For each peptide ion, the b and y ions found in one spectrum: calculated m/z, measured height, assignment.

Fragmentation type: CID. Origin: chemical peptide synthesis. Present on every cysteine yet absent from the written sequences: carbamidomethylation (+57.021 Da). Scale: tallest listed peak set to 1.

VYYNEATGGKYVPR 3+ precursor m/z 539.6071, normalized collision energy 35
- mz:677.841 ab:1.00 "y12++"
- mz:759.373 ab:0.06 "y13++"
- mz:263.139 ab:0.05 "b2"
- mz:596.309 ab:0.05 "y11++"
- mz:474.767 ab:0.02 "y9++"
- mz:669.288 ab:0.02 "b5"

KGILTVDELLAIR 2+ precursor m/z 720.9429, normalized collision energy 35
- mz:1029.594 ab:1.00 "y9"
- mz:585.408 ab:0.60 "y5"
- mz:829.478 ab:0.59 "y7"
- mz:928.546 ab:0.55 "y8"
- mz:1142.678 ab:0.53 "y10"
- mz:1312.783 ab:0.40 "y12"
- mz:714.451 ab:0.24 "y6"
- mz:412.292 ab:0.20 "b4"
- mz:612.408 ab:0.19 "b6"
- mz:513.340 ab:0.13 "b5"
- mz:299.208 ab:0.11 "b3"
- mz:472.324 ab:0.11 "y4"
- mz:856.477 ab:0.10 "b8"
- mz:1153.683 ab:0.10 "b11"
- mz:1266.767 ab:0.10 "b12"
- mz:359.240 ab:0.09 "y3"
- mz:1255.762 ab:0.09 "y11"
- mz:1082.646 ab:0.08 "b10"
- mz:727.435 ab:0.07 "b7"
- mz:969.562 ab:0.07 "b9"
- mz:656.895 ab:0.06 "y12++"
- mz:577.345 ab:0.05 "b11++"
- mz:628.385 ab:0.05 "y11++"
- mz:288.203 ab:0.04 "y2"
- mz:485.284 ab:0.04 "b9++"
- mz:633.887 ab:0.03 "b12++"
- mz:541.826 ab:0.02 "b10++"
- mz:571.843 ab:0.02 "y10++"
- mz:364.221 ab:0.01 "b7++"
- mz:464.777 ab:0.01 "y8++"
- mz:515.301 ab:0.01 "y9++"

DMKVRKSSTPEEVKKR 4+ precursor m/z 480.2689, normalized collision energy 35
- mz:558.000 ab:1.00 "y14+++"
- mz:515.302 ab:0.48 "y13+++"
- mz:265.692 ab:0.23 "y4++"
- mz:694.846 ab:0.21 "b12++"
- mz:630.339 ab:0.15 "b5"
- mz:431.309 ab:0.12 "y3"
- mz:443.261 ab:0.12 "y7++"
- mz:303.214 ab:0.08 "y2"
- mz:330.214 ab:0.08 "y5++"
- mz:580.817 ab:0.08 "y10++"
- mz:581.986 ab:0.08 "b15+++"
- mz:175.119 ab:0.06 "y1"
- mz:530.377 ab:0.04 "y4"
- mz:601.680 ab:0.04 "y15+++"
- mz:659.420 ab:0.04 "y5"
- mz:744.380 ab:0.04 "b13++"
- mz:379.721 ab:0.02 "b6++"
- mz:474.238 ab:0.02 "b4"
- mz:493.785 ab:0.02 "y8++"
- mz:537.301 ab:0.02 "y9++"
- mz:644.865 ab:0.02 "y11++"
- mz:808.427 ab:0.02 "b14++"

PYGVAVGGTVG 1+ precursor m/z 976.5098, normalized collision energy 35
- mz:901.478 ab:1.00 "b10"
- mz:587.319 ab:0.70 "b6"
- mz:488.250 ab:0.33 "b5"
- mz:802.409 ab:0.33 "b9"
- mz:701.362 ab:0.21 "b8"
- mz:417.213 ab:0.12 "b4"
- mz:489.267 ab:0.12 "y6"
- mz:560.304 ab:0.12 "y7"
- mz:644.340 ab:0.07 "b7"
- mz:879.457 ab:0.07 "y10"
- mz:318.145 ab:0.05 "b3"
- mz:716.394 ab:0.05 "y9"
- mz:659.372 ab:0.02 "y8"

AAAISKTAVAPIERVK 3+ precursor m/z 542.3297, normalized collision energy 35
- mz:741.462 ab:1.00 "y6"
- mz:371.235 ab:0.56 "y6++"
- mz:649.893 ab:0.55 "y12++"
- mz:706.435 ab:0.33 "y13++"
- mz:407.245 ab:0.25 "b9++"
- mz:531.325 ab:0.21 "y4"
- mz:813.483 ab:0.19 "b9"
- mz:884.520 ab:0.19 "b10"
- mz:644.409 ab:0.13 "y5"
- mz:714.414 ab:0.12 "b8"
- mz:606.377 ab:0.10 "y11++"
- mz:739.938 ab:0.09 "b15++"
- mz:812.499 ab:0.08 "y7"
- mz:214.119 ab:0.07 "b3"
- mz:402.282 ab:0.05 "y3"
- mz:643.377 ab:0.05 "b7"
- mz:777.472 ab:0.05 "y15++"
- mz:327.203 ab:0.04 "b4"
- mz:442.764 ab:0.04 "b10++"
- mz:456.287 ab:0.04 "y8++"
- mz:690.404 ab:0.04 "b14++"
- mz:357.711 ab:0.03 "b8++"
- mz:414.235 ab:0.03 "b5"
- mz:491.290 ab:0.03 "b11++"
- mz:491.806 ab:0.03 "y9++"
- mz:547.832 ab:0.02 "b12++"
- mz:911.567 ab:0.02 "y8"
- mz:322.708 ab:0.01 "y5++"
- mz:612.353 ab:0.01 "b13++"